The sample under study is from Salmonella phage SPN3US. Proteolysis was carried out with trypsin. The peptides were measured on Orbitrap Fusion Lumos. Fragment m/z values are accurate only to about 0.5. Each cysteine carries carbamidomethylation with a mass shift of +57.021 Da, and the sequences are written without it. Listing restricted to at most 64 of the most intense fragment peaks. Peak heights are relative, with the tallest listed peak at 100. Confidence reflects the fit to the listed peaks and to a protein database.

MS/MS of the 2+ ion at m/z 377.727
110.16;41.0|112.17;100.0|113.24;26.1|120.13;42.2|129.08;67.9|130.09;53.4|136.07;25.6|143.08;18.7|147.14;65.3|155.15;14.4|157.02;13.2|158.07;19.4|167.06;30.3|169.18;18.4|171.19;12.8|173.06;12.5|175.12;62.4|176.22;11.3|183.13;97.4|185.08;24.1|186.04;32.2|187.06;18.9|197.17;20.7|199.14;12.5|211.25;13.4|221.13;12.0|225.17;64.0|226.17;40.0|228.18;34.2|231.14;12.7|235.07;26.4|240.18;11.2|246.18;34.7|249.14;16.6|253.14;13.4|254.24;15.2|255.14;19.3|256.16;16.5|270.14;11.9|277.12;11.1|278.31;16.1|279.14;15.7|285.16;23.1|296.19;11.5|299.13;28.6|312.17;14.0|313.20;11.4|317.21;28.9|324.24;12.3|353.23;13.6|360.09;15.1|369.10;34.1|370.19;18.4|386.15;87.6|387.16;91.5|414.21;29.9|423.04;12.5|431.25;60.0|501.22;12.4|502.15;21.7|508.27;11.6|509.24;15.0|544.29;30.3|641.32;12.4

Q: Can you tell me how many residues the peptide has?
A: The peptide has 7 residues.

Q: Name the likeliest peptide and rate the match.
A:
- (pyro)-QVINAVK (prob. 0.99)

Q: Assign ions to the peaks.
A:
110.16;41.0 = ?|112.17;100.0 = b1|113.24;26.1 = ?|120.13;42.2 = ?|129.08;67.9 = y1-H2O|130.09;53.4 = ?|136.07;25.6 = ?|143.08;18.7 = ?|147.14;65.3 = y1|155.15;14.4 = ?|157.02;13.2 = ?|158.07;19.4 = ?|167.06;30.3 = ?|169.18;18.4 = ?|171.19;12.8 = ?|173.06;12.5 = ?|175.12;62.4 = ?|176.22;11.3 = ?|183.13;97.4 = a2|185.08;24.1 = ?|186.04;32.2 = ?|187.06;18.9 = ?|197.17;20.7 = ?|199.14;12.5 = ?|211.25;13.4 = b2|221.13;12.0 = ?|225.17;64.0 = ?|226.17;40.0 = ?|228.18;34.2 = y2-H2O|231.14;12.7 = ?|235.07;26.4 = ?|240.18;11.2 = ?|246.18;34.7 = y2|249.14;16.6 = ?|253.14;13.4 = ?|254.24;15.2 = ?|255.14;19.3 = ?|256.16;16.5 = ?|270.14;11.9 = ?|277.12;11.1 = ?|278.31;16.1 = ?|279.14;15.7 = ?|285.16;23.1 = ?|296.19;11.5 = a3|299.13;28.6 = ?|312.17;14.0 = ?|313.20;11.4 = ?|317.21;28.9 = y3|324.24;12.3 = b3|353.23;13.6 = ?|360.09;15.1 = ?|369.10;34.1 = p-H2O^2+|370.19;18.4 = ?|386.15;87.6 = ?|387.16;91.5 = ?|414.21;29.9 = y4-NH3|423.04;12.5 = ?|431.25;60.0 = y4|501.22;12.4 = ?|502.15;21.7 = ?|508.27;11.6 = ?|509.24;15.0 = b5|544.29;30.3 = y5|641.32;12.4 = ?

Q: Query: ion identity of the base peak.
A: m/z 112.17: b1, the first residue (Q), charge 1+.

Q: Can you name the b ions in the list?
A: b1, b2, b3 and b5.

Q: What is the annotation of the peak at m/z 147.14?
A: The ion at m/z 147.14 is y1, corresponding to the last residue (K), charge 1+.